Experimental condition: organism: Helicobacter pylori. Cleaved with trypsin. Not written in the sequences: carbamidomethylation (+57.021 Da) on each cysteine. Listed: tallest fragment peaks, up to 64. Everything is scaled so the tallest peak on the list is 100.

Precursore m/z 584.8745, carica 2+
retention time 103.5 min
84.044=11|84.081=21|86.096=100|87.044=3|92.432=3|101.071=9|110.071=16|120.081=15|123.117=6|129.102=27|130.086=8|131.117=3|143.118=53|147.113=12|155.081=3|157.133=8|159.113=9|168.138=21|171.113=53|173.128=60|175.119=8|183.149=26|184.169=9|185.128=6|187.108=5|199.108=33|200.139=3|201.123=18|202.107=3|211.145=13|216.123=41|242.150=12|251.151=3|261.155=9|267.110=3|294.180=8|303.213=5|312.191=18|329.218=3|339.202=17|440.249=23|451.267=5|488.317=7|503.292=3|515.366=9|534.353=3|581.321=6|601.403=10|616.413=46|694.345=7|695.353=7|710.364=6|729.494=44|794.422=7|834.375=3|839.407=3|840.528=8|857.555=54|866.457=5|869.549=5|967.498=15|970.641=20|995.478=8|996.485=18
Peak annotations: 147.11: y1 +K, 303.21: y2 +R, 515.37: y4 +IV, 616.41: y5 +T, 729.49: y6 +I, 857.56: y7 +Q, 970.64: y8 +I, 534.35: y9^2 +P, 199.11: b2 +TP, 312.19: b3 +I, 440.25: b4 +Q, 129.10: y1-H2O, 130.09: y1-NH3, 840.53: y7-NH3, 294.18: b3-H2O, 171.11: a2, 183.15: internal PI-CO, 211.15: internal PI, 242.15: internal IQ, 339.20: internal PIQ, 84.04: immonium Q-NH3, 84.08: immonium K-NH3, 86.10: immonium L/I, 101.07: immonium Q
Proposed sequence: TPIQITIVRK
Estimated probability: 99%
Error: +0.4 ppm | Share of listed intensity explained: 57% | Bond coverage: 8 of 9 | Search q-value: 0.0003 | Observed mass: 1167.734 Da | Residues whose order the peaks leave open: I7-V8